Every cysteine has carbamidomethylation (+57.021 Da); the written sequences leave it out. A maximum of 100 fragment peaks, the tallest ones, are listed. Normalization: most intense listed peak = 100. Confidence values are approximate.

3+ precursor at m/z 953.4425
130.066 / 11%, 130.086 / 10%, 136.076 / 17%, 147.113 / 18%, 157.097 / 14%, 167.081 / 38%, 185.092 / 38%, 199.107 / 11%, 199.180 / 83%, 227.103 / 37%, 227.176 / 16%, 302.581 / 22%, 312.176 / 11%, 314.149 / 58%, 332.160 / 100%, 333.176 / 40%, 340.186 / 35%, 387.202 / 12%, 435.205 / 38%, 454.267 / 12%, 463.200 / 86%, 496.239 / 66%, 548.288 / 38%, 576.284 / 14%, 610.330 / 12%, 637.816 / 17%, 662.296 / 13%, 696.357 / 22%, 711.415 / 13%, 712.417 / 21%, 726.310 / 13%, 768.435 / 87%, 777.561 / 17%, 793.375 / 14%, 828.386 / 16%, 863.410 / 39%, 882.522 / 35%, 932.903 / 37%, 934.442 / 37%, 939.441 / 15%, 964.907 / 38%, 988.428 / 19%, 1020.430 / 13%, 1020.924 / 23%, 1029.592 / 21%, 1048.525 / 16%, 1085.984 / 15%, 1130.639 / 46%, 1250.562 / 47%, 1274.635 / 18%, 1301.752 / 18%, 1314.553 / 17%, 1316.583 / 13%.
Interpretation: IIPSFMIQGGDFTHGNGM(ox)GGESIYGEK
Reliability: 0.90
Calculated monoisotopic mass: 2857.3051 Da; Precursor error: +0.2 ppm; Explained intensity: 49%; Bond coverage: 9 of 26; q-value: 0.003; Neutral mass: 2857.306 Da; Residues whose order the peaks leave open: P3-Q8, G9-T13, G15-M18, G19-E21, S22-I23, G25-E26
Fragment ions: y2-NH3++ (130.066) | y1-NH3+ (130.086) | Y immonium (136.076) | y1+ (147.113) | a2+ (199.180) | b2+ (227.176) | PSF-H2O internal (314.149) | PSF internal (332.160) | y3+ (333.176) | PSFM internal (463.200) | y4+ (496.239) | PSFMI internal (576.284) | y6+ (696.357) | y14++ (726.310) | y19-CH4SO++ (932.903) | y9+ (939.441) | y19++ (964.907) | y20-NH3++ (1020.430) | y20-NH3++ isotope (1020.924) | y13-CH4SO+ (1250.562) | y13+ (1314.553) | y25++ (1316.583)

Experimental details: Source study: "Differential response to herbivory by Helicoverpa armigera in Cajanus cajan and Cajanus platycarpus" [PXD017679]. The specimen is from Cajanus cajan. Sample details: material: leaf. Digestion enzyme: trypsin. Mass spectrometer used: Q Exactive HF.